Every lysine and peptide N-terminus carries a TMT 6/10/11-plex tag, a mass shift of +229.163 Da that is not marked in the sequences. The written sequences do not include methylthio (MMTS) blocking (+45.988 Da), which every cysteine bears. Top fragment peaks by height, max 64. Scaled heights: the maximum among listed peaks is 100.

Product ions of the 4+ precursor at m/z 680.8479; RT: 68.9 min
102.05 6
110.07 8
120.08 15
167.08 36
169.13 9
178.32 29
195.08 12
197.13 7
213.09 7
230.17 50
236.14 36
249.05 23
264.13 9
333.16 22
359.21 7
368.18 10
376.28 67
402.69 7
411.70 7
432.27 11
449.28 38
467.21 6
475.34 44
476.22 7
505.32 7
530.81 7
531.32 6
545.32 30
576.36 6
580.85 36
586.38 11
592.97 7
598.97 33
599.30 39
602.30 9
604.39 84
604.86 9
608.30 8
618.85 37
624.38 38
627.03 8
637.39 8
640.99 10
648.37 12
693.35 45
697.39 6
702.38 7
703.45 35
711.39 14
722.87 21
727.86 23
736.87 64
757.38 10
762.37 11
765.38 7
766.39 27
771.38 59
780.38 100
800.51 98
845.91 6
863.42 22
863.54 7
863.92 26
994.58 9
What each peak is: y1 at 376.28 | y2 at 475.34 | y3 at 604.39 | y4 at 703.45 | y5 at 800.51 | y6++ at 449.28 | b1 at 359.21 | b3 at 863.54 | b3++ at 432.27 | b5++ at 545.32 | b6++ at 618.85 | b7++ at 693.35 | b8++ at 736.87 | y3-H2O at 586.38 | b8-H2O++ at 727.86 | b9-H3PO4++ at 771.38 | b11-H3PO4++ at 863.42 | int PV-CO at 169.13 | int PV at 197.13 | E immonium at 102.05 | F immonium at 120.08 | whole tag at 230.17 | b11-H3PO4++ iso1 at 863.92
First choice: EKFPEFCSS[+79.9663]PSPPVEVK
Probability: 45%
Close rivals: EKFPEFCSSPS[+79.9663]PPVEVK (40%); EKFPEFCS[+79.9663]SPSPPVEVK (15%)
The peaks do not settle the modification site.
Protein: Integrator complex subunit 3 (Ints3, Q7TPD0) | Position in protein: 490-506

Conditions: Taxonomy: Mus musculus. Sample details: strain: C57BL/6J; material: quadriceps muscle; extract: TiO2 phosphopeptide enrichment (acetyl-lysine flow-through); sex: female; mixed groups: young, aged, aged + Corylin, pooled reference. The proteins underwent trypsin digestion. Instrument = Orbitrap Fusion Lumos.